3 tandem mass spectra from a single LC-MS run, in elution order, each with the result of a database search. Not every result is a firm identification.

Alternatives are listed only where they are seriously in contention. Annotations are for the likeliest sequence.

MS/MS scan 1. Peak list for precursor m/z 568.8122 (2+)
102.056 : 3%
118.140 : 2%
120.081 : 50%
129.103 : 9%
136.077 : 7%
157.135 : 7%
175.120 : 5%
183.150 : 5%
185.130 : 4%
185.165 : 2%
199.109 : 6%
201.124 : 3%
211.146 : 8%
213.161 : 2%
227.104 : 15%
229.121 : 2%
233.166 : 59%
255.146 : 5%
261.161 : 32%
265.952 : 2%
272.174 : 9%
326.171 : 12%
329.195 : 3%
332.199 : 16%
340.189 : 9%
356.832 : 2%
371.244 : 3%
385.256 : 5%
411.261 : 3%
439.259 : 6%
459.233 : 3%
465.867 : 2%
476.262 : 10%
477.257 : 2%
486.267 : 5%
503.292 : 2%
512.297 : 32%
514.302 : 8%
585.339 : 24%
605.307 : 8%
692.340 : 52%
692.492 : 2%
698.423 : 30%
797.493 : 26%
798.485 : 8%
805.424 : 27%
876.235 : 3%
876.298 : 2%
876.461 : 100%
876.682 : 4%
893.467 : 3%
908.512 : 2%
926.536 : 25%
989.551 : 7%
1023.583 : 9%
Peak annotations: 876.461 [y8] | 233.166 [a2] | 120.081 [immonium F] | 261.161 [b2] | 805.424 [y7] | 332.199 [b3] | 157.135 [internal IA-CO] | 989.551 [y9] | 175.120 [y1] | 486.267 [y9-H2O 2+] | 185.130 [internal IA] | 201.124 [internal VE-CO] | 102.056 [immonium E] | 229.121 [internal VE]
Best hit: FIASMVEIAR (30%) / none of these (70%)
Apparently also in the isolation window: LPEVLAEIPR, charge 2, m/z 568.84; its peaks: 211.146 [b2] | 272.174 [y2] | 340.189 [b3] | 385.256 [y3] | 439.259 [b4] | 514.302 [y4] | 585.339 [y5] | 698.423 [y6] | 797.493 [y7] | 926.536 [y8] | 1023.583 [y9]

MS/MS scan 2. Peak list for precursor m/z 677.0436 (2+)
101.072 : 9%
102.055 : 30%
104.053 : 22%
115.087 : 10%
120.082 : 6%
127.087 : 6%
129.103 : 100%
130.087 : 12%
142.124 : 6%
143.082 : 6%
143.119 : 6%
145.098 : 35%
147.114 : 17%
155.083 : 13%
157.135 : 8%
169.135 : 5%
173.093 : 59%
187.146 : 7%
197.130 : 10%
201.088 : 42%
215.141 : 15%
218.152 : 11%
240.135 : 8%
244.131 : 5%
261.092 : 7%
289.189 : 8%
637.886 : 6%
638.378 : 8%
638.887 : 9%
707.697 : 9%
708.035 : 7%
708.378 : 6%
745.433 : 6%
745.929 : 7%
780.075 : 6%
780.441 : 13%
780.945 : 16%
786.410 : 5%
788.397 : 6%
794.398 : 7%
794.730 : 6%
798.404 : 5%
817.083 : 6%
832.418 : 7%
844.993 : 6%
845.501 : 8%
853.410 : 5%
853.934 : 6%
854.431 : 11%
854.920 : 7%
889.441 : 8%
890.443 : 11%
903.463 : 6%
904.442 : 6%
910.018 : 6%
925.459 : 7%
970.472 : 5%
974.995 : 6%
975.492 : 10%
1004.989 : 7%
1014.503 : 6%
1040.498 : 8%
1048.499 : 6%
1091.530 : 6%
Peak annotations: none
Best hit: unassigned

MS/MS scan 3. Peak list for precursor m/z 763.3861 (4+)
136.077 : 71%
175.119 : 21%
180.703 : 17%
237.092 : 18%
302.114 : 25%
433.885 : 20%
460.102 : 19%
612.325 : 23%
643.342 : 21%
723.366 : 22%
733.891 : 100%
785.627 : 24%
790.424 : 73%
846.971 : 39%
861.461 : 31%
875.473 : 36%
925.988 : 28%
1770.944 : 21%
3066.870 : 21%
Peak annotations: 733.891 [y14 2+] | 790.424 [y15 2+] | 136.077 [immonium Y] | 846.971 [y16 2+] | 861.461 [y7] | 302.114 [b2] | 612.325 [y11 2+] | 175.119 [y1]
Best hit: DWVTNVDTTYYLIGSVAGPHPYPVMVR (90%)
Calculated mass: 3049.5008 Da
Source protein: Tryptophan synthase beta chain (trpB, A0A1M6HGP1)
Location: 178-204

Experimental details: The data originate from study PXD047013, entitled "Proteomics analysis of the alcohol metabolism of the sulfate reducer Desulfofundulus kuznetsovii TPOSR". Sample: Desulfofundulus sp. TPOSR. Conditions of this sample: strain: TPOSR (DSM 110707); genome: GCF_011393055.1; material: cells; treatment: lactate (20 mM) as electron donor; time: mid-exponential phase. Protease used: trypsin. Recorded with HCD fragmentation (instrument: Orbitrap Exploris 480).